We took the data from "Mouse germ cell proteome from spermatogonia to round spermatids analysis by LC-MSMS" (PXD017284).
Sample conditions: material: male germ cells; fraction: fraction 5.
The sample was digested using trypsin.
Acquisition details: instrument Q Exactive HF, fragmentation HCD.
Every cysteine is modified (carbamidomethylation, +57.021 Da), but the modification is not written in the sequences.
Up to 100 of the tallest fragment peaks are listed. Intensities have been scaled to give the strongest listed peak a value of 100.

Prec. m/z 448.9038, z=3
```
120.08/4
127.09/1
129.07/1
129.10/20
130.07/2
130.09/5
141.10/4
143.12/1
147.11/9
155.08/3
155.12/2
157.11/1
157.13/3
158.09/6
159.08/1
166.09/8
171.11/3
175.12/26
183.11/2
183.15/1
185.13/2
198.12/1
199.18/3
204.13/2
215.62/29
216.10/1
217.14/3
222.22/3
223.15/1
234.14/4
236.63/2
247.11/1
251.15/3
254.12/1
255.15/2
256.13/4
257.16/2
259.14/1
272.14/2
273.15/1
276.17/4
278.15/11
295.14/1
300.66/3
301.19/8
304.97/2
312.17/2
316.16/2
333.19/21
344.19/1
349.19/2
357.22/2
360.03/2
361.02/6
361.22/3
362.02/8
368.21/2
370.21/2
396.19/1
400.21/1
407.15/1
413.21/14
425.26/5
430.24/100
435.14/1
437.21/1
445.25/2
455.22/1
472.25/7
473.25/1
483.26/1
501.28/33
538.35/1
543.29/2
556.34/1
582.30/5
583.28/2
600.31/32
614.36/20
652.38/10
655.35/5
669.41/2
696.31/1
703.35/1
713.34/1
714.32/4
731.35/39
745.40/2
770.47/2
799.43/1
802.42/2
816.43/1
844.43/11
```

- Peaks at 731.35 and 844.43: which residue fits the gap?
  Subtraction gives 113.08, which matches the residue mass of leucine or isoleucine (L/I) (113.08).

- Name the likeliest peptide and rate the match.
  1. KGASQAGMLAPGTR: firm

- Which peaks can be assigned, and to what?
  b3-18^2 at 120.08, internal PG-28 at 127.09, internal GA at 129.07, internal PG at 155.08, y1-18 at 157.11, internal LA-28 at 157.13, y1-17 at 158.09, internal AS at 159.08, y1 at 175.12, internal LA at 185.13, y4^2 at 215.62, internal SQ at 216.10, b5^2 at 236.63, internal PGT at 256.13, b3 at 257.16, y2-17 at 259.14, b6^2 at 272.14, y2 at 276.17, b7^2 at 300.66, y3-17 at 316.16, y3 at 333.19, b4 at 344.19, y4-17 at 413.21, y4 at 430.24, b5-17 at 455.22, b5 at 472.25, y5-18 at 483.26, y5 at 501.28, b6 at 543.29, b7-18 at 582.30, b7-17 at 583.28, b7 at 600.31, y6 at 614.36, a8 at 703.35, b8-18 at 713.34, b8-17 at 714.32, b8 at 731.35, y7 at 745.40, y8 at 802.42, b9 at 844.43

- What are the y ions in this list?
  y1, y2, y3, y4, y5, y6, y7 and y8.

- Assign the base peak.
  Ion: y4. m/z: 430.24. Corresponds to the last 4 residues (PGTR), charge 1+.

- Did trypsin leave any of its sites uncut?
  No cut occurred after K1, so the count is 1.

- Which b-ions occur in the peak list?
  b3, b4, b5, b6, b7, b8 and b9.